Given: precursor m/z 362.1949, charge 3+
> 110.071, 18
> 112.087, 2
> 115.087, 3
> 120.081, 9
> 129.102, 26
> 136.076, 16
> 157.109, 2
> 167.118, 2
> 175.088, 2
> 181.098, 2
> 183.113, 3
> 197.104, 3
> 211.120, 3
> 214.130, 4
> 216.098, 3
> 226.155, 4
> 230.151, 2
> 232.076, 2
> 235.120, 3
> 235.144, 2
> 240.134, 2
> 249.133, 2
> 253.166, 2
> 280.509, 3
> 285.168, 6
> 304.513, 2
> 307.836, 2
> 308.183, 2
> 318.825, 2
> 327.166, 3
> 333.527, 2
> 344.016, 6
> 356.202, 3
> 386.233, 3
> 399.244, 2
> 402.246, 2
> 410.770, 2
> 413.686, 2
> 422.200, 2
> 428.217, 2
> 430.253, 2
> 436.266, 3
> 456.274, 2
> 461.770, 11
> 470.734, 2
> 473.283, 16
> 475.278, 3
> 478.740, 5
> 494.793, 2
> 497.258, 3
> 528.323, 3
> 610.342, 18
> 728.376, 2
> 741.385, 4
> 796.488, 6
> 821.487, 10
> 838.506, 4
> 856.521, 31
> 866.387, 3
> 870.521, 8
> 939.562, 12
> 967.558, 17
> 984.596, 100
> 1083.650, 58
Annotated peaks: 110.07 imm(H), 112.09 imm(R-NH3), 230.15 b(2)+, 327.17 b(3)-NH3+, 402.25 y(3)+, 428.22 y(7)++, 473.28 y(4)+, 478.74 y(8)++, 610.34 y(5)+, 741.39 y(6)+
Best hit: KTNMHARNL
Probability correct: 90%
Not ruled out: none in contention
Molecular formula: C44H77N17O13S | Calculated monoisotopic mass: 1083.5607 Da | Precursor error: +2.0 ppm | Bond coverage: 6 of 8 | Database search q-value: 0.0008 | Species: Homo sapiens | Observed mass: 1083.563 Da | Stretches of unproven order: R7-L9

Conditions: In terms of species, the sample is from Homo sapiens. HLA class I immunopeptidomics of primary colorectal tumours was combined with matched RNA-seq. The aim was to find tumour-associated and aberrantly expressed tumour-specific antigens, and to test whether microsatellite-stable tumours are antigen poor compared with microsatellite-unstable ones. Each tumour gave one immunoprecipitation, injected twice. The workflow contained no protease digestion step. Spectra from Orbitrap Ascend.